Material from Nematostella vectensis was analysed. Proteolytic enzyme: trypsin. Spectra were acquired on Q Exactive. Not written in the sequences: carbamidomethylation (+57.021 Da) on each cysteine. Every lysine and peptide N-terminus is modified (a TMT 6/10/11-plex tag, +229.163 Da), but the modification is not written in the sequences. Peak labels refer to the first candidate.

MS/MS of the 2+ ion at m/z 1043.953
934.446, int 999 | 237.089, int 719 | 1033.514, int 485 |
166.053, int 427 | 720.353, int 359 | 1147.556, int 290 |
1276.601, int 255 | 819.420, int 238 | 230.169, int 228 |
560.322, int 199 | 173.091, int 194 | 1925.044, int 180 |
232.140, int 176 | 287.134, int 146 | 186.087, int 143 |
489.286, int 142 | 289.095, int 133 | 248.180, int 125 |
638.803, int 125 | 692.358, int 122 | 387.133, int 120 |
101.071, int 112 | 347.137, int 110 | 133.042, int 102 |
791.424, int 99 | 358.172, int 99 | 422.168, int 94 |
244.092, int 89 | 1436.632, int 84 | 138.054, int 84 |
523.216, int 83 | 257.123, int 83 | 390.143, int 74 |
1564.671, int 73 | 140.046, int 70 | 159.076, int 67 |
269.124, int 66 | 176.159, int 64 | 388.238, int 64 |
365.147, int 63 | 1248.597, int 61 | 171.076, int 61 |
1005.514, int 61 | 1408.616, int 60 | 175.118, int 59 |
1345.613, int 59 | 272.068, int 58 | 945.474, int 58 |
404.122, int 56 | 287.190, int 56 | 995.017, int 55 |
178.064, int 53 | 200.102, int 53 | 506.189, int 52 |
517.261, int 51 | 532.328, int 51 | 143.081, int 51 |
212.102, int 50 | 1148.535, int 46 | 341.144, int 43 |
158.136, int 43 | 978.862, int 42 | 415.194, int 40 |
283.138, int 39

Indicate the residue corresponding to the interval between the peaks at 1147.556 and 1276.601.
Spacing 129.045 -> glutamate (E), residue mass 129.043.

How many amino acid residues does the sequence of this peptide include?
Residues: 17.

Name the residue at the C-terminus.
Residue: methionine (M).

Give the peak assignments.
934.45 [b7] | 237.09 [y2] | 1033.51 [b8] | 166.05 [y1] | 720.35 [b5] | 1147.56 [b9] | 1276.60 [b10] | 819.42 [b6] | 230.17 [cleaved tag] | 560.32 [b4] | 173.09 [y2-CH4SO] | 287.13 [int QTG] | 186.09 [int GQ] | 489.29 [b3] | 289.10 [int CQ] | 692.36 [a5] | 101.07 [imm Q] | 347.14 [y3-H2O] | 133.04 [imm C(cam)] | 791.42 [a6] | 358.17 [y4-CH4SO] | 422.17 [y4] | 244.09 [int NE] | 1436.63 [b11] | 523.22 [y5] | 257.12 [int GQA] | 390.14 [int CQT] | 159.08 [int TG] | 269.12 [int QTG-H2O] | 388.24 [b2] | 365.15 [y3] | 1248.60 [a10] | 1005.51 [a8] | 404.12 [int NEC] | 287.19 [b1] | 200.10 [int QA] | 506.19 [y5-NH3] | 532.33 [a4] | 415.19 [int QTGQ]

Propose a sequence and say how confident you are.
{"GTTACVDVNECQTGQAM(ox)": "99%"}

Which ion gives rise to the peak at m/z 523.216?
m/z 523.216 represents y5, namely the last 5 residues (TGQAM), charge 1+.

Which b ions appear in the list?
b1, b2, b3, b4, b5, b6, b7, b8, b9, b10 and b11.